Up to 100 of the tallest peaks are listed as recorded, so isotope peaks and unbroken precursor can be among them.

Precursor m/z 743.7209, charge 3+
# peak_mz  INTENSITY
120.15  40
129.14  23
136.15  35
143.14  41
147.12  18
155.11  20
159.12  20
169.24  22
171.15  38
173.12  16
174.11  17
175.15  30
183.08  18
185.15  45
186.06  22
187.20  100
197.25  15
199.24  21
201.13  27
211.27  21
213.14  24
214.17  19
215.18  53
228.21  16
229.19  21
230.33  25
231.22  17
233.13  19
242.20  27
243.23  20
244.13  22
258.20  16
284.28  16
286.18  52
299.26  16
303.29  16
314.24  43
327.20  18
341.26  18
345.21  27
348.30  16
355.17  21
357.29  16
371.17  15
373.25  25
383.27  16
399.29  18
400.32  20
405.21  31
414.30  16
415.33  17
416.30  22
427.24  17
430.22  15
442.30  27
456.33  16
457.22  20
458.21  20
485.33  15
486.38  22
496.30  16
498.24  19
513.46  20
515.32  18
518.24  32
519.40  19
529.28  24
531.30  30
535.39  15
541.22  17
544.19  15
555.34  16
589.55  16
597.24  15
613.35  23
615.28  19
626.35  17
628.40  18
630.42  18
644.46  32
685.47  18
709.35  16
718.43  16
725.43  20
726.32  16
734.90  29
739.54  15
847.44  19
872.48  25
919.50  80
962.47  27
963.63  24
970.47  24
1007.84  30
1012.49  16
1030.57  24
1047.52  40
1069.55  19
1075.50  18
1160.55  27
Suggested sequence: TLVINADENVLQGW[Dioxidation]LDLQR (confidence 85%)
Elemental formula: C97H157N27O33
Precursor mass error: -1.3 ppm
Share of listed intensity explained: 29%
Bonds covered: 12 of 18
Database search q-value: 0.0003
Residues the ladder does not order: T1-L2, N5-N9, G13-W14
What each peak is:
175.15 → y1
187.20 → a2
215.18 → b2
286.18 → a3 or y2-NH3
303.29 → y2
314.24 → b3
399.29 → y3-NH3 or a4
416.30 → y3
427.24 → b4
531.30 → y4
535.39 → b10(2+)
626.35 → y5-H2O
630.42 → y10(2+)
644.46 → y5
919.50 → y7
970.47 → b9
1030.57 → y8-NH3
1047.52 → y8
1069.55 → b10
1160.55 → y9

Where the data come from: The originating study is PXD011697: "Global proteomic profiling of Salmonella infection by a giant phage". Conditions of this sample: organism: Salmonella enterica serovar Typhimurium; material: cells; medium: M9CA medium with glucose. The peptides result from digestion with trypsin. These spectra were measured on Orbitrap Fusion Lumos. Fragment masses are of low resolution, good to about 0.5 m/z.